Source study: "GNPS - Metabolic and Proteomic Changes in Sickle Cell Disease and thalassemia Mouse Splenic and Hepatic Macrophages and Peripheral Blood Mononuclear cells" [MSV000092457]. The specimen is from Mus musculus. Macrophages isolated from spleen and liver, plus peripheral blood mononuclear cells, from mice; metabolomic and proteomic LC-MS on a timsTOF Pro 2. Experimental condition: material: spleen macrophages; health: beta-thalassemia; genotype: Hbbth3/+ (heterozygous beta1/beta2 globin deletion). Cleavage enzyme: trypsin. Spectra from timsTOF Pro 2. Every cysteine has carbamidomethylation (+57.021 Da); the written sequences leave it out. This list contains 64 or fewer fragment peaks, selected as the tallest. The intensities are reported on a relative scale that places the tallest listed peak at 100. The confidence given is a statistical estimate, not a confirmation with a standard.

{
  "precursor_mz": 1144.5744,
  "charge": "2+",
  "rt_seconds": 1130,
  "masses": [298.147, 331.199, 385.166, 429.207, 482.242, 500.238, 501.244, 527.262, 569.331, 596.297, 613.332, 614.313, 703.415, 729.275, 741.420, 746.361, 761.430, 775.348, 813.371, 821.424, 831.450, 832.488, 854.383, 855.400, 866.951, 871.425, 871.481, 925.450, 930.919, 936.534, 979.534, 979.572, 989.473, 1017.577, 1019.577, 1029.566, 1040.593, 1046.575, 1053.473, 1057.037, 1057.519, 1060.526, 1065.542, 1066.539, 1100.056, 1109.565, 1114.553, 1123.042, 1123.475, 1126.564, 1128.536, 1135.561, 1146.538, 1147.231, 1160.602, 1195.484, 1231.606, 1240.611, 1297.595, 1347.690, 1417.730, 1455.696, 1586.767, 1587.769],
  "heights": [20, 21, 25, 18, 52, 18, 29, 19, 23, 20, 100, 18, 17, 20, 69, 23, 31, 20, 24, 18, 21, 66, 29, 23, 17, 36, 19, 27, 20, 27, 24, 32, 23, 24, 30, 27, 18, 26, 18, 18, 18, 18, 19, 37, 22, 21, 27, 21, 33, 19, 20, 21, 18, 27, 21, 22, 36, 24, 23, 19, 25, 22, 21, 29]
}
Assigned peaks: 331.199 (y3), 429.207 (internal-SQNV), 482.242 (b5-H2O), 500.238 (b5), 596.297 (y6-NH3), 613.332 (y6), 741.420 (y7), 871.425 (b9), 925.450 (b10-NH3), 979.534 (y9-H2O), 1057.037 (y19-NH3^2), 1065.542 (y19^2), 1100.056 (y20-H2O^2), 1128.536 (b11), 1135.561 (parent-H2O^2), 1160.602 (y10), 1417.730 (y12)
Putative IDs: {"ASQNVGTNVAWYQQKPGQSPK": "fairly high"}
Modifications: none
Intensity explained: 32%
Backbone bonds with an ion: 7 of 20
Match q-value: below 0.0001
Precursor neutral mass: 2287.134 Da
Order taken from the database: A1-S2, Q3-V5, G6-V9, A10-W11, Y12-Q14, P16-Q18, S19-K21